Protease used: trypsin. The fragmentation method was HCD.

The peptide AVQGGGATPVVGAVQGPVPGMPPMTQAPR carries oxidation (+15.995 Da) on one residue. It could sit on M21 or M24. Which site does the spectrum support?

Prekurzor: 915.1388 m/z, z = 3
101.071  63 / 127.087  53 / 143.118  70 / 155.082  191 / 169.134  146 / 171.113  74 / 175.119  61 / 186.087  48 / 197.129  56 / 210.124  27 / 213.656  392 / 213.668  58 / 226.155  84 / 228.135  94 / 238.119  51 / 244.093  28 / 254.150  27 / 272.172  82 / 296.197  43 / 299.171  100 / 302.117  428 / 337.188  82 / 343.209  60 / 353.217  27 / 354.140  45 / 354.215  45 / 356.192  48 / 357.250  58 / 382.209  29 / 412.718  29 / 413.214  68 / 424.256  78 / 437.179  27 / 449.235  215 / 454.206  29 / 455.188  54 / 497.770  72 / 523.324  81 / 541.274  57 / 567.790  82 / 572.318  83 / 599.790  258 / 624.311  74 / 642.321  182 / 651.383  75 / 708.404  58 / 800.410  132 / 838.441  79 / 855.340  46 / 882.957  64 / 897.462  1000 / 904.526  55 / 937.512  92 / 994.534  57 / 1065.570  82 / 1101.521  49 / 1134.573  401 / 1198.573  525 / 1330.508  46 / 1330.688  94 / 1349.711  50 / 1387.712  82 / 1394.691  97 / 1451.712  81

A modification at M21 accounts for y(8)++ at 449.235, y(7) at 800.410 and y(8) at 897.462, whereas one at M24 does not. The modification is on M21: AVQGGGATPVVGAVQGPVPGM[Oxidation]PPMTQAPR.

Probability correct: 0.99
Assigned peaks:
  101.071 imm(Q)
  127.087 int(GP-CO)
  143.118 a(2)
  155.082 int(GP)
  169.134 int(PV-CO)
  171.113 b(2)
  175.119 y(1)
  186.087 int(QG)
  197.129 int(PV)
  228.135 int(VQ)
  254.150 int(GPV)
  272.172 y(2)
  296.197 int(PVV)
  299.171 b(3)
  302.117 int(PGM[Oxidation])
  343.209 y(3)
  353.217 int(PVVG)
  356.192 b(4)
  382.209 int(VQGP)
  413.214 b(5)
  424.256 int(PVVGA)
  449.235 y(8)++
  523.324 int(PVVGAV)
  541.274 b(7)
  567.790 y(11)-CH4SO++
  572.318 y(5)
  599.790 y(11)++
  624.311 b(8)-H2O
  642.321 b(8)
  800.410 y(7)
  838.441 b(10)
  897.462 y(8)
  937.512 b(11)
  994.534 b(12)
  1065.570 b(13)
  1101.521 y(10)
  1134.573 y(11)-CH4SO
  1198.573 y(11)
  1330.688 y(13)-CH4SO
  1349.711 b(16)
  1387.712 y(14)-CH4SO
  1394.691 y(13)
  1451.712 y(14)